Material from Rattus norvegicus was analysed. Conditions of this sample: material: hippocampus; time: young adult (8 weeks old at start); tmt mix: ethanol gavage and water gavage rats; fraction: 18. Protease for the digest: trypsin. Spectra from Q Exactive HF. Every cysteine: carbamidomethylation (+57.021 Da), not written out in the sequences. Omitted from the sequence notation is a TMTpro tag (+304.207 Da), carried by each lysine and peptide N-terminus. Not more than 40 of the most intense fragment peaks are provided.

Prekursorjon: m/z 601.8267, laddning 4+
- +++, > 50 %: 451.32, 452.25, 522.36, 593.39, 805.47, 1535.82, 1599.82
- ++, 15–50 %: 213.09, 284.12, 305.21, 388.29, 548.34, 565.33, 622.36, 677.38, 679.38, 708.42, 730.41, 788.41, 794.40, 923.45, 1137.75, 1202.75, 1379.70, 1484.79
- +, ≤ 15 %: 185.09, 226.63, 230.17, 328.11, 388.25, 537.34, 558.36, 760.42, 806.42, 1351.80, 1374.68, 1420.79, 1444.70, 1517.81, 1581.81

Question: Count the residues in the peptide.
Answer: 14 residues long.

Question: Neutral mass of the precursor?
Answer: 2403.278 Da, calculated as (m/z − 1.00728) × 4.

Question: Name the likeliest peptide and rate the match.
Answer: M[+15.9949]LGGDEEKDPDAAK (very high, 99%)

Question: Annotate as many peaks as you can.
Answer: 185.09 is int. DP-CO, 213.09 is int. DP, 284.12 is int. PDA, 305.21 is intact tag, 328.11 is int. DPD, 451.32 is y1, 452.25 is b1, 522.36 is y2, 537.34 is a2, 548.34 is int. KD, 558.36 is b3-CH4SO, 565.33 is b2, 593.39 is y3, 622.36 is b3, 677.38 is int. EKD, 679.38 is b4, 708.42 is y4, 730.41 is b5-CH4SO, 760.42 is int. KDPD, 794.40 is b5, 805.47 is y5, 806.42 is int. DEEK, 923.45 is b6, 1420.79 is b8-CH4SO, 1484.79 is b8, 1535.82 is b9-CH4SO, 1581.81 is b9-H2O, 1599.82 is b9